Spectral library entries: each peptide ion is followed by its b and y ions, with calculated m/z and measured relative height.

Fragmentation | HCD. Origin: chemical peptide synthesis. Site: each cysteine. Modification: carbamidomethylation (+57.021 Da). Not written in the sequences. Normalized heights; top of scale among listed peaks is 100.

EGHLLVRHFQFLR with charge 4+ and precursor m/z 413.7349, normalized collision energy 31
175.119 40 y1
288.203 40 y2
324.130 5 b3
363.870 15 b9³⁺
405.908 7 y9³⁺
424.232 2 y6²⁺
435.271 100 y3
437.214 2 b4
443.603 6 y10³⁺
471.767 2 b8²⁺
489.289 11 y11³⁺
502.283 8 y7²⁺
508.297 5 y12³⁺
545.301 9 b9²⁺
550.298 2 b5
551.817 24 y8²⁺
563.330 32 y4
608.359 27 y9²⁺
664.901 24 y10²⁺
710.398 8 y5
805.468 2 b7
847.457 5 y6

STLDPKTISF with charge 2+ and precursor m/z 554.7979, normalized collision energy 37
166.086 100 y1
189.087 44 b2
253.118 52 y2
302.171 5 b3
346.703 7 y6²⁺
417.198 9 b4
467.250 2 y4
595.345 9 y5
642.346 9 b6
692.398 69 y6
743.393 16 b7
807.425 6 y7
856.477 7 b8
920.509 2 y8
943.509 2 b9

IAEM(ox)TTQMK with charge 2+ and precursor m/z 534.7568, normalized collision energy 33
147.113 22 y1
185.128 82 b2
278.153 24 y2
314.171 17 b3
378.175 9 y6²⁺
406.212 15 y3
442.696 10 y7²⁺
478.215 19 y8²⁺
507.260 35 y4
608.307 57 y5
755.343 54 y6
884.385 85 y7
955.422 100 y8

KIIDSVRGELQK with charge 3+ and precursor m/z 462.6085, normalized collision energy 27
147.113 14 y1
242.186 4 b2
275.171 2 y2
355.270 1 b3
365.714 1 y6²⁺
388.255 3 y3
406.753 1 b7²⁺
415.248 1 y7²⁺
435.264 1 b8²⁺
458.764 25 y8²⁺
470.297 5 b4
499.785 7 b9²⁺
516.278 14 y9²⁺
556.327 12 b10²⁺
557.329 2 b5
572.820 100 y10²⁺
574.320 2 y5
620.356 9 b11²⁺
629.362 78 y11²⁺
730.421 1 y6
829.489 1 y7
916.521 1 y8
1031.548 3 y9
1144.632 1 y10

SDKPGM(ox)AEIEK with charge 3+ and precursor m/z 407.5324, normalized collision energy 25
147.113 57 y1
203.066 32 b2
276.155 19 y2
295.163 2 y5²⁺
316.639 13 b6²⁺
352.158 7 b7²⁺
368.681 5 y6²⁺
389.239 36 y3
416.679 5 b8²⁺
445.718 44 y8²⁺
473.221 3 b9²⁺
485.235 4 b5
509.766 100 y9²⁺
518.282 24 y4
567.279 81 y10²⁺
589.319 46 y5
632.271 7 b6
703.308 6 b7
793.376 6 y7
832.351 8 b8
890.429 38 y8

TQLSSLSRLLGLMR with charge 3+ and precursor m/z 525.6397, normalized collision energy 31
175.119 5 y1
230.114 30 b2
343.198 3 b3
473.287 3 y8²⁺
476.265 3 y4
517.262 1 b5
529.829 3 y9²⁺
573.345 10 y10²⁺
589.349 2 y5
616.861 50 y11²⁺
673.403 100 y12²⁺
702.433 2 y6
737.432 4 y13²⁺

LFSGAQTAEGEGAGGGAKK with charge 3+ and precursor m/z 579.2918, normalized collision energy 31
147.113 13 y1
261.160 36 b2
275.208 2 y2
323.188 3 y8²⁺
348.192 3 b3
403.266 2 y4
416.220 2 y10²⁺
460.288 2 y5
476.250 1 b5
480.741 3 y11²⁺
516.259 4 y12²⁺
517.309 11 y6
566.783 5 y13²⁺
588.346 3 y7
604.309 2 b6
630.813 8 y14²⁺
645.368 16 y8
666.331 7 y15²⁺
694.842 16 y16²⁺
738.358 100 y17²⁺
774.410 5 y9
776.394 2 b8
811.892 22 y18²⁺
831.432 18 y10
960.474 14 y11
962.458 2 b10
1031.512 11 y12
1132.559 10 y13

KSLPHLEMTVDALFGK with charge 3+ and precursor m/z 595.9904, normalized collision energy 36
147.113 36 y1
204.134 99 y2
268.166 8 y5²⁺
282.169 36 b5²⁺
338.711 7 b6²⁺
351.203 100 y3
403.232 30 b7²⁺
426.271 17 b4
464.287 35 y4
519.276 6 b9²⁺
535.324 54 y5
563.330 43 b5
626.324 15 b11²⁺
650.351 57 y6
680.850 9 y12²⁺
729.376 35 y13²⁺
749.419 31 y7
829.435 5 y15²⁺
850.467 27 y8
981.507 38 y9
1037.545 15 b9
1110.550 28 y10
1223.634 20 y11

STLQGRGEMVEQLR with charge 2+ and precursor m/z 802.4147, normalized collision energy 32
175.119 100 y1
189.087 23 b2
288.203 14 y2
302.171 13 b3
416.262 61 y3
545.304 19 y4
643.352 26 b6
644.373 18 y5
708.375 13 y12²⁺
775.413 46 y6
829.416 35 b8
960.457 31 b9
961.477 69 y8
1059.525 36 b10
1188.568 71 b11
1316.626 40 b12
1429.710 42 b13

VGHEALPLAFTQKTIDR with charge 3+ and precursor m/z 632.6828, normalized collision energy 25
147.582 1 b3²⁺
157.097 1 b2
175.119 12 y1
290.146 2 y2
294.156 27 b3
316.690 2 y5²⁺
352.690 7 b7²⁺
380.719 2 y6²⁺
403.230 3 y3
409.232 4 b8²⁺
423.199 18 b4
431.243 10 y7²⁺
444.751 8 b9²⁺
494.236 12 b5
504.278 17 y4
504.777 10 y8²⁺
518.285 3 b10²⁺
540.296 7 y9²⁺
568.809 4 b11²⁺
596.838 2 y10²⁺
607.320 24 b6
632.373 100 y5
645.364 61 y11²⁺
696.885 1 b13²⁺
701.906 20 y12²⁺
737.425 39 y13²⁺
747.409 1 b14²⁺
760.431 10 y6
801.946 44 y14²⁺
817.457 4 b8
861.465 20 b16²⁺
861.479 20 y7
870.476 4 y15²⁺
888.494 11 b9
1008.547 8 y8
1035.562 3 b10
1079.584 6 y9
1136.610 1 b11
1264.668 1 b12
1289.721 2 y11

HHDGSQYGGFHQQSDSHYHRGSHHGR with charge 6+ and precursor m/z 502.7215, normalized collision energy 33
195.580 29 b3²⁺
224.090 52 b4²⁺
275.125 42 b2
331.636 47 b6²⁺
390.152 25 b3
415.203 37 y10³⁺
444.214 94 y11³⁺
447.173 31 b4
472.240 77 y8²⁺
511.567 27 y13³⁺
534.206 24 b5
553.771 100 y9²⁺
662.264 34 b6
665.817 55 y11²⁺
723.330 29 y12²⁺
729.662 61 y19³⁺
766.846 29 y13²⁺

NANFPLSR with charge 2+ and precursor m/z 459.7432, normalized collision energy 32
175.119 11 y1
186.087 42 b2
236.648 10 y4²⁺
262.151 8 y2
300.130 14 b3
310.182 3 y5²⁺
375.235 14 y3
447.199 3 b4
472.288 100 y4
619.356 41 y5
733.399 59 y6
744.367 2 b7
804.436 6 y7

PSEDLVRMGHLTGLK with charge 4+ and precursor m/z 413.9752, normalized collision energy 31
147.113 49 y1
185.092 13 b2
260.197 11 y2
266.179 3 y5²⁺
314.135 3 b3
317.218 31 y3
334.708 5 y6²⁺
363.219 1 y7²⁺
371.218 2 y10³⁺
374.850 17 b10³⁺
399.211 5 b7²⁺
408.913 10 y11³⁺
412.545 2 b11³⁺
418.266 69 y4
428.739 2 y8²⁺
429.162 16 b4
446.227 5 b12³⁺
464.731 2 b8²⁺
465.235 19 b13³⁺
490.270 5 y13³⁺
493.242 15 b9²⁺
502.929 2 b14³⁺
506.790 10 y9²⁺
519.280 18 y14³⁺
531.350 27 y5
542.246 4 b5
556.324 27 y10²⁺
561.772 48 b10²⁺
612.866 31 y11²⁺
618.314 3 b11²⁺
641.314 2 b6
668.409 3 y6
668.838 1 b12²⁺
670.379 100 y12²⁺
697.348 7 b13²⁺
725.430 3 y7
734.901 17 y13²⁺
797.415 2 b7
856.471 2 y8
928.456 1 b8
985.477 12 b9
1012.572 1 y9
1122.536 2 b10

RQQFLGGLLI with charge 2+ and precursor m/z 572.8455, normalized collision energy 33
132.102 10 y1
245.186 29 y2
285.167 1 b2
337.193 2 b5²⁺
365.703 3 b6²⁺
394.214 4 b7²⁺
413.226 2 b3
450.756 1 b8²⁺
560.294 5 b4
673.378 8 b5
730.399 4 b6
787.421 61 b7
900.505 100 b8
1013.589 16 b9